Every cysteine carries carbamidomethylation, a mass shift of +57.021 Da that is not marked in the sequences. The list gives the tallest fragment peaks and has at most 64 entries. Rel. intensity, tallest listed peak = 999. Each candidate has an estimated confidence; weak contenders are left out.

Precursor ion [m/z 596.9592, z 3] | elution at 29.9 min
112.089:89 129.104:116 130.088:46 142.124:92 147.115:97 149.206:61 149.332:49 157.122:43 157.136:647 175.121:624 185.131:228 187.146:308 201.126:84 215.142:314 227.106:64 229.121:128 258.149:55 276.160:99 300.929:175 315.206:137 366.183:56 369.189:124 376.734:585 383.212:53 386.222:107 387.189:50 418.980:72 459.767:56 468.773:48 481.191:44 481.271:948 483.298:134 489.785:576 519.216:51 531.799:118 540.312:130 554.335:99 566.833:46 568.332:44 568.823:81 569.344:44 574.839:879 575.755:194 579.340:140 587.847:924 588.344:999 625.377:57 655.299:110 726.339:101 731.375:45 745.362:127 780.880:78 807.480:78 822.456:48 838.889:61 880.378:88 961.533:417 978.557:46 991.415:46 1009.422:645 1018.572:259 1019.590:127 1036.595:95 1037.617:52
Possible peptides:
1. IDAPGHEEDEAAAPAPAK, 0.90
PTMs: none
Formula: C76H117N21O29
Monoisotopic mass: 1787.8326 Da
Mass error: +12.9 ppm
Share of listed intensity explained: 9%
Cleavages seen: 7 of 17
Termini: one end was not made by the enzyme
Peak identities: 129.104 = y1-H2O, 130.088 = y1-NH3, 147.115 = y1, 201.126 = a2, 229.121 = b2, 315.206 = y3, 483.298 = y5, 554.335 = y6, 625.377 = y7, 745.362 = y15++, 780.880 = y16++

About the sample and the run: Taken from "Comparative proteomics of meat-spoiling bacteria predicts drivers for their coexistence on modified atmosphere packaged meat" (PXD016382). Sample conditions: material: bacterial cells; medium: meat simulation medium; time: exponential growth phase. The peptides come from proteins digested with trypsin. Instrument = Q Exactive HF-X; fragmentation = HCD.